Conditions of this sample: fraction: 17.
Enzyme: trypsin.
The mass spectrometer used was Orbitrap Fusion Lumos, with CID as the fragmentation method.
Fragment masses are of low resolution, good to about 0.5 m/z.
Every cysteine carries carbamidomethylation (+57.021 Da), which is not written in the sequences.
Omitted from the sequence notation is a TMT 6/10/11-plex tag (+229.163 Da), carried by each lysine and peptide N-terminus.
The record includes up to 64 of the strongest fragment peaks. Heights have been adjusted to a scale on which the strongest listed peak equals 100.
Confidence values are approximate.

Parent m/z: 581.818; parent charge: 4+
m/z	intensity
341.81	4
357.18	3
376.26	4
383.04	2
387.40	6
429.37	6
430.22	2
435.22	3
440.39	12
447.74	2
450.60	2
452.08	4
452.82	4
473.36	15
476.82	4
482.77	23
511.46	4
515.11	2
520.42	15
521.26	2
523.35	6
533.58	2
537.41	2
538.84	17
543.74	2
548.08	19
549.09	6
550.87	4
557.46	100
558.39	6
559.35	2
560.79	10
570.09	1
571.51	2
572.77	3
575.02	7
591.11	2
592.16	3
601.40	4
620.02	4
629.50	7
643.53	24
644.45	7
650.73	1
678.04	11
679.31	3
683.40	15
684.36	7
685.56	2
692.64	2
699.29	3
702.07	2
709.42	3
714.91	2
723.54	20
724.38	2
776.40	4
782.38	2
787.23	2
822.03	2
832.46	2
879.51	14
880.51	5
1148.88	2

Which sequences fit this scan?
{"KADEVFHCPVCFK": 0.99}

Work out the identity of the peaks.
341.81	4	unassigned
357.18	3	unassigned
376.26	4	y1
383.04	2	unassigned
387.40	6	unassigned
429.37	6	unassigned
430.22	2	unassigned
435.22	3	unassigned
440.39	12	y5(2+)
447.74	2	unassigned
450.60	2	unassigned
452.08	4	unassigned
452.82	4	unassigned
473.36	15	unassigned
476.82	4	unassigned
482.77	23	b8(3+)
511.46	4	unassigned
515.11	2	unassigned
520.42	15	y6(2+)
521.26	2	unassigned
523.35	6	y2
533.58	2	unassigned
537.41	2	unassigned
538.84	17	unassigned
543.74	2	unassigned
548.08	19	b10(3+)
549.09	6	unassigned
550.87	4	unassigned
557.46	100	unassigned
558.39	6	unassigned
559.35	2	unassigned
560.79	10	unassigned
570.09	1	unassigned
571.51	2	unassigned
572.77	3	unassigned
575.02	7	b6(2+)
591.11	2	unassigned
592.16	3	unassigned
601.40	4	unassigned
620.02	4	unassigned
629.50	7	unassigned
643.53	24	b7(2+)
644.45	7	unassigned
650.73	1	unassigned
678.04	11	unassigned
679.31	3	unassigned
683.40	15	y3
684.36	7	y3+i
685.56	2	unassigned
692.64	2	unassigned
699.29	3	unassigned
702.07	2	unassigned
709.42	3	unassigned
714.91	2	unassigned
723.54	20	b8(2+)
724.38	2	unassigned
776.40	4	y10(2+)
782.38	2	unassigned
787.23	2	unassigned
822.03	2	unassigned
832.46	2	unassigned
879.51	14	y5
880.51	5	y5+i
1148.88	2	unassigned

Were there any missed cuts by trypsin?
1 found, after K1.